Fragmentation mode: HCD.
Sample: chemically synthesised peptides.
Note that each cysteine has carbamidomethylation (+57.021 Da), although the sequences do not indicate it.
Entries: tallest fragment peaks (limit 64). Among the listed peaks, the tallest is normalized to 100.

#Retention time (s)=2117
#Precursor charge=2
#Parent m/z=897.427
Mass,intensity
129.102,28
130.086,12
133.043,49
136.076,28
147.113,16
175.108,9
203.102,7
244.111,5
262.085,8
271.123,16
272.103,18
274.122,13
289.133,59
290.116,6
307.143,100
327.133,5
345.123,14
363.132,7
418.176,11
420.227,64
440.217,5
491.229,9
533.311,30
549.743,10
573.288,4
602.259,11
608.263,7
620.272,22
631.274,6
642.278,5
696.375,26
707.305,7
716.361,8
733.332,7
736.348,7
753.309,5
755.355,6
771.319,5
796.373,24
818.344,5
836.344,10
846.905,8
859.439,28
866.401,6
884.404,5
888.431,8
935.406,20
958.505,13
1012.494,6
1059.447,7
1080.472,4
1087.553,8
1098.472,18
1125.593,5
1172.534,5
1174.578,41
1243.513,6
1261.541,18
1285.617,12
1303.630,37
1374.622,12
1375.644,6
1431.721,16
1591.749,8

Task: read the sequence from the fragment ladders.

The precursor is at m/z 897.427, its charge is 2+, and its neutral mass is 1792.839 Da.

y series (read from the C-terminus; start 19.018, water plus a proton):
y1 147.113: +128.095 = K
y2 307.143: +160.030 = C(+57.02)
y3 420.227: +113.084 = L/I
y4 533.311: +113.084 = L/I
y5 696.375: +163.064 = Y
y6 859.439: +163.064 = Y
y7 958.505: +99.066 = V
y8 1087.553: +129.048 = E
y9 1174.578: +87.025 = S
y10 1303.630: +129.052 = E
y11 1431.721: +128.091 = K
y12 1591.749: +160.028 = C(+57.02)
Last y ion to whole peptide (MH+): 202.10 = maybe T + T

b ions: N-terminus first, starting mass one proton (1.007):
b2 203.102: +202.095 = a gap that fits A + M, or T + T (order open)
b3 363.132: +160.030 = C(+57.02)
b4 491.229: +128.097 = K
b5 620.272: +129.043 = E
b6 707.305: +87.033 = S
b7 836.344: +129.039 = E
b8 935.406: +99.062 = V
b9 1098.472: +163.066 = Y
b10 1261.541: +163.069 = Y
b11 1374.622: +113.081 = L/I
Between the last b ion and the whole peptide (MH+ - H2O): 401.21 = a stretch that the mass alone does not identify

These singly charged ions give only part of the sequence: <gap 202.095>CKESEVYYLLCK. Read L as L or I.

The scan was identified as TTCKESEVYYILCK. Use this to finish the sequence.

202.095: TT, 202.095 by calculation
Peptide mass: 1792.838 Da (calculated).

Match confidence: 0.99
Annotated peaks:
- y1-H2O, 129.102
- y1-NH3, 130.086
- imm. C(cam), 133.043
- imm. Y, 136.076
- y1, 147.113
- a2, 175.108
- b2, 203.102
- int TC, 262.085
- int LC, 274.122
- y2-H2O, 289.133
- y2-NH3, 290.116
- y2, 307.143
- int YY, 327.133
- b3-H2O, 345.123
- b3, 363.132
- int CKE, 418.176
- y3, 420.227
- int YYI, 440.217
- b4, 491.229
- y4, 533.311
- b9++, 549.743
- b5-H2O, 602.259
- b5, 620.272
- b10++, 631.274
- y5, 696.375
- b6, 707.305
- y11++, 716.361
- y12++, 796.373
- b7-H2O, 818.344
- b7, 836.344
- y13++, 846.905
- y6, 859.439
- precursor-H2O++, 888.431
- b8, 935.406
- y7, 958.505
- b9-H2O, 1080.472
- y8, 1087.553
- b9, 1098.472
- y9, 1174.578
- b10, 1261.541
- y10-H2O, 1285.617
- y10, 1303.630
- b11, 1374.622
- y11, 1431.721
- y12, 1591.749